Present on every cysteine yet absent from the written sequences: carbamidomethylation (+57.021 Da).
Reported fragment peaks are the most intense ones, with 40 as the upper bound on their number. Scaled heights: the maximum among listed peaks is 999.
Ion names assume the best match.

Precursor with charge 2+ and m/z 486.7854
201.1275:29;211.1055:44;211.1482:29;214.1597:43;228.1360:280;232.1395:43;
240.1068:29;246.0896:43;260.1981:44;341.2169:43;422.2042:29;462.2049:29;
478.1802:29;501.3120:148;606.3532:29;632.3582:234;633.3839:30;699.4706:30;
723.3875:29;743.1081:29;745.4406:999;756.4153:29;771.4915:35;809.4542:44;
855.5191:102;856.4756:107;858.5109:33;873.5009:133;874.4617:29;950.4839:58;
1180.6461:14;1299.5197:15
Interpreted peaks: 501.3120 y4, 632.3582 y5 +M, 745.4406 y6 +L, 873.5009 y7 +Q, 228.1360 b2 +VQ, 341.2169 b3 +L, 856.4756 y7-NH3, 211.1055 b2-NH3, 246.0896 internal MN
Rank 1: VQLMNLVR
Assignment confidence: 99%
Modifications: none; Formula: C42H77N13O11S; Monoisotopic mass: 971.5586 Da; Share of listed intensity explained: 71%; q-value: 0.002; Residues the ladder does not order: N5-R8

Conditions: The sample under study is from Oncorhynchus mykiss. The sample: material: posterior intestinal mucosa; treatment: Yersinia ruckeri biotype 2 (A7959-11) bath exposure; time: 3 days post exposure; extract: FASP tryptic digest. The digest was prepared with trypsin. Instrument for these spectra: TripleTOF 5600.